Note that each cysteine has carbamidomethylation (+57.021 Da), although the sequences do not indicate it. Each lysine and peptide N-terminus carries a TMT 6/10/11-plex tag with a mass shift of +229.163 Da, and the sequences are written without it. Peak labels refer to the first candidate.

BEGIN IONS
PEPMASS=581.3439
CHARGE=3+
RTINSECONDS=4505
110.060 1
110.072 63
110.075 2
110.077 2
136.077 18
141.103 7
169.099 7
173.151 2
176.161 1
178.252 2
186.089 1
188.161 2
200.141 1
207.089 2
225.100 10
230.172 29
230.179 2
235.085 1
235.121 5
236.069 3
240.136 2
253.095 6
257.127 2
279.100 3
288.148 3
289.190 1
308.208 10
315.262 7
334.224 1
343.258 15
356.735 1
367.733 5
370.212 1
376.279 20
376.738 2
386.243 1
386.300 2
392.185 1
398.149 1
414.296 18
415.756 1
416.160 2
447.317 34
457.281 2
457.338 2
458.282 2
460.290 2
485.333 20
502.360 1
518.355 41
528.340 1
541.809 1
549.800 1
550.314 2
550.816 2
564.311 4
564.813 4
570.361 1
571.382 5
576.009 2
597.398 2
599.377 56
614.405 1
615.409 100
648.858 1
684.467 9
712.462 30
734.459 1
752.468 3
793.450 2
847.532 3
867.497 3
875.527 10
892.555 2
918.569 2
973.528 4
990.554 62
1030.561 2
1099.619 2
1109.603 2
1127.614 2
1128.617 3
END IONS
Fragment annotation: y1 +K (376.279) | y2 +A (447.317) | y3 +A (518.355) | y4 +P (615.409) | y4(2+) (308.208) | y5 +H (752.468) | y5(2+) (376.738) | y6 +D (867.497) | y7 +Y (1030.561) | b1 +L (343.258) | b2 +A (414.296) | b3 +A (485.333) | b4 +N (599.377) | b5 +L (712.462) | b6 +Y (875.527) | b7 +D (990.554) | b8 +H (1127.614) | b8(2+) (564.311) | y4-H2O (597.398) | b7-NH3 (973.528) | b8-H2O (1109.603) | a1 (315.262) | a2 (386.300) | a3 (457.338) | a4 (571.382) | a5 (684.467) | a6 (847.532) | a8 (1099.619) | int PA-CO (141.103) | int PA (169.099) | int AN (186.089) | int DH-CO (225.100) | int HP (235.121) | int PAA (240.136) | int DH (253.095) | int AAN (257.127) | int YD (279.100) | int AANL (370.212) | int LYD (392.185) | int YDH (416.160) | H immonium (110.072) | Y immonium (136.077) | cleaved tag (230.172) | b8(2+) iso1 (564.813) | b8 iso1 (1128.617)
Call: LAANLYDHPAAK (prob. 0.99)
Monoisotopic mass: 1740.9928 Da
Share of listed intensity explained: 91%
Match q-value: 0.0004
Source protein: UDP-N-acetylmuramoyl-L-alanyl-D-glutamate--2,6-diaminopimelate ligase (murE, B8FT61)
Protein positions: 96-107
Protein's organism: Desulfitobacterium hafniense
Termini: one end was not made by the enzyme

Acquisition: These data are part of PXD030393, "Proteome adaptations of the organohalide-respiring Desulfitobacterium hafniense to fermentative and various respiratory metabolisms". The sample comes from Desulfitobacterium hafniense DCB-2. Sample details: strain: DCB-2; material: cells; extract: OFF-Gel peptide fraction; fraction: 09. Digestion was done with trypsin. Fragmentation was carried out by HCD, with Orbitrap Fusion Lumos as the instrument.